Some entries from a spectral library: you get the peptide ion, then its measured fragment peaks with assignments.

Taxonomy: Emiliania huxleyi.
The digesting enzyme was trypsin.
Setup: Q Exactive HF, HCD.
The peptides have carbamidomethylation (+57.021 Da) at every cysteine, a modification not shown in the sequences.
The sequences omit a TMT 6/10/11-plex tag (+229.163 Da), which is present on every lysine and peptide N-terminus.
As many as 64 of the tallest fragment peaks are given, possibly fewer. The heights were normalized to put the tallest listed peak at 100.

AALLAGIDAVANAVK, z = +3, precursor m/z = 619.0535
m/z=120.081 height=24.3
m/z=136.076 height=34.6
m/z=141.066 height=2.6
m/z=143.118 height=36.8 ion=int GI-CO
m/z=158.093 height=3.7 ion=int AN-CO
m/z=159.077 height=4.6 ion=int DA-CO
m/z=166.087 height=3.5
m/z=169.061 height=2.9
m/z=171.113 height=23.0 ion=int GI
m/z=176.160 height=2.8
m/z=186.088 height=15.2 ion=int AN
m/z=186.153 height=2.3
m/z=187.072 height=5.4 ion=int DA
m/z=188.160 height=2.9
m/z=197.165 height=2.4
m/z=227.103 height=3.0
m/z=229.119 height=12.6 ion=int ID
m/z=230.171 height=46.8 ion=intact tag
m/z=240.135 height=2.8
m/z=242.150 height=4.9 ion=int LAG
m/z=248.181 height=7.7
m/z=257.125 height=8.0 ion=int ANA
m/z=273.212 height=3.4 ion=a1
m/z=285.156 height=3.0 ion=int VAN
m/z=286.140 height=31.7 ion=int GID
m/z=299.710 height=6.4
m/z=300.156 height=3.4 ion=int IDA
m/z=301.208 height=11.9 ion=b1
m/z=311.172 height=5.1
m/z=335.229 height=21.6
m/z=343.255 height=2.4
m/z=357.177 height=19.2 ion=int AGID
m/z=359.250 height=4.1 ion=y1-NH3
m/z=363.739 height=17.1
m/z=372.245 height=16.9 ion=b2
m/z=375.273 height=3.7
m/z=376.276 height=100.0 ion=y1
m/z=410.240 height=2.8
m/z=420.281 height=17.6
m/z=457.334 height=4.9 ion=a3
m/z=468.790 height=3.3
m/z=474.341 height=3.5
m/z=475.345 height=68.4 ion=y2
m/z=477.795 height=3.9
m/z=485.329 height=43.7 ion=b3
m/z=513.314 height=2.7
m/z=546.382 height=18.4 ion=y3
m/z=571.366 height=2.3
m/z=597.409 height=3.6
m/z=598.413 height=73.6 ion=b4
m/z=610.340 height=10.7
m/z=643.399 height=6.7 ion=y4-NH3
m/z=660.425 height=21.7 ion=y4
m/z=669.450 height=48.5 ion=b5
m/z=690.906 height=2.5
m/z=714.436 height=5.8 ion=y5-NH3
m/z=725.469 height=2.6
m/z=726.472 height=77.8 ion=b6
m/z=731.462 height=13.1 ion=y5
m/z=757.406 height=4.7
m/z=758.411 height=7.4
m/z=839.556 height=4.6 ion=b7
m/z=954.583 height=13.1 ion=b8
m/z=1025.620 height=8.2 ion=b9
Match confidence: 0.99